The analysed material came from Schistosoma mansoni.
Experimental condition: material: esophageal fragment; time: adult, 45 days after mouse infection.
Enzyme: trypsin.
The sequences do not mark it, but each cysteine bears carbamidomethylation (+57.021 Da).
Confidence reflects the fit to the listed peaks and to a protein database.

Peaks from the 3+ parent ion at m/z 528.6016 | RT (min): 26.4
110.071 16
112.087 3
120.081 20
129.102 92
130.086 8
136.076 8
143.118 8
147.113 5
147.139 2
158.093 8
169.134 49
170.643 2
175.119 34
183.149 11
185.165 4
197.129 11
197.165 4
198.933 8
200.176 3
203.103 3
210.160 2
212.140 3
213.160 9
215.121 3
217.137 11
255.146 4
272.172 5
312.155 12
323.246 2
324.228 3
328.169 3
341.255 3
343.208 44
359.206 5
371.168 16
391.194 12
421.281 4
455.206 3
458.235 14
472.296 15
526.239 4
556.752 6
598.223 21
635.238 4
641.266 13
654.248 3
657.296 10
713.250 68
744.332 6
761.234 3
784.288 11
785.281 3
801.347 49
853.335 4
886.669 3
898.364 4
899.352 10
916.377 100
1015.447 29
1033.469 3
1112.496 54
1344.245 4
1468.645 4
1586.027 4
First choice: KVLMPVDGSEHSER (99%)
Molecular formula: C66H110N20O23S
Calculated monoisotopic mass: 1582.7773 Da
Share of listed intensity explained: 51%
Bonds covered: 9 of 13
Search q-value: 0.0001
Source protein: Universal stress protein G, putative (G4LZI3)
Precursor neutral mass: 1582.783 Da
Order not shown by the fragments: K1-L3, E10-H11, S12-E13
Fragment assignments: H immonium = 110.07 | R-NH3 immonium = 112.09 | y1-NH3 = 158.09 | int PV-CO = 169.13 | y1 = 175.12 | int VL-CO = 185.17 | int PV = 197.13 | a2 = 200.18 | b2-H2O = 210.16 | int VL = 213.16 | int PVD = 312.16 | b3-H2O = 323.25 | b3-NH3 = 324.23 | int MPV = 328.17 | b3 = 341.26 | y3 = 391.19 | b4 = 472.30 | y10 2+ = 556.75 | y5 = 657.30 | y6 = 744.33 | y7 = 801.35 | y8-H2O = 898.36 | y8-NH3 = 899.35 | y8 = 916.38 | y9 = 1015.45 | y10 = 1112.50